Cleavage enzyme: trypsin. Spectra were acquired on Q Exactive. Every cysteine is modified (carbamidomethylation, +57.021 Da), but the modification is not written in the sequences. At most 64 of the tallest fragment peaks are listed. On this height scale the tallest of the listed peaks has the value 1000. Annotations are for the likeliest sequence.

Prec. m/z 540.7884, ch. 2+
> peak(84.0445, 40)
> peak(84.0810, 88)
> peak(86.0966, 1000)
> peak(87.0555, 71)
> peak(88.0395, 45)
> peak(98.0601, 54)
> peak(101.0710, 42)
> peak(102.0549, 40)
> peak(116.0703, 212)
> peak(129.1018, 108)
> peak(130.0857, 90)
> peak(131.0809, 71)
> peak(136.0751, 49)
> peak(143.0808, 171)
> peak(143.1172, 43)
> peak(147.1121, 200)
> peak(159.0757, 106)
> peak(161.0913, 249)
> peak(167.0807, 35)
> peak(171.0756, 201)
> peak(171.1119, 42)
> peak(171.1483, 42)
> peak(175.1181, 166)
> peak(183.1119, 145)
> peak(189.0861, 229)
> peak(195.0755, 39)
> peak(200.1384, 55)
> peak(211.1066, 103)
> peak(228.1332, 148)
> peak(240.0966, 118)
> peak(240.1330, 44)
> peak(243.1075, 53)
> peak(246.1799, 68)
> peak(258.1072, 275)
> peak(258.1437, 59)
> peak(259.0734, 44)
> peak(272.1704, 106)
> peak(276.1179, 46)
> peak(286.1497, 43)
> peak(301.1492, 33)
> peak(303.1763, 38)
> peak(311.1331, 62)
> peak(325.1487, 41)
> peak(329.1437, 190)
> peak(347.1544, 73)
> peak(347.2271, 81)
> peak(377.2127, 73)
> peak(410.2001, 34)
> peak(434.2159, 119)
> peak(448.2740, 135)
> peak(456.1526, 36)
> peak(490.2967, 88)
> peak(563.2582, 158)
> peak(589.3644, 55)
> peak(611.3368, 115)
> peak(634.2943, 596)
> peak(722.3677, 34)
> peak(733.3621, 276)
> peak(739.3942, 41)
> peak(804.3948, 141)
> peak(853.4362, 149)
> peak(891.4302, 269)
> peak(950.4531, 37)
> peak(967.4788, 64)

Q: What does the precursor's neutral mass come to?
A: Mass (neutral) 1079.562 Da, computed as (m/z − 1.00728) × 2.

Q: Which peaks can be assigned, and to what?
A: 147.1121 (y1 +K); 246.1799 (y2 +V); 347.2271 (y3 +T); 448.2740 (y4 +T); 611.3368 (y5 +Y); 739.3942 (y6 +Q); 853.4362 (y7 +N); 967.4788 (y8 +N); 228.1332 (b2 +LN); 129.1018 (y1-H2O); 130.0857 (y1-NH3); 722.3677 (y6-NH3); 950.4531 (y8-NH3); 211.1066 (b2-NH3); 325.1487 (b3-NH3); 200.1384 (a2); 84.0445 (immonium Q-NH3); 84.0810 (immonium K-NH3); 86.0966 (immonium L/I); 87.0555 (immonium N); 101.0710 (immonium Q); 136.0751 (immonium Y)

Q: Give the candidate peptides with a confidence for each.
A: LNNQYTTVK
Confidence: 99%
Other candidates: n/a
Probably mixed in: STSAVAEMQR (2+), giving 175.1181 (y1); 189.0861 (b2); 276.1179 (b3); 303.1763 (y2); 347.1544 (b4); 434.2159 (y3); 563.2582 (y4); 634.2943 (y5); 733.3621 (y6); 804.3948 (y7); 891.4302 (y8)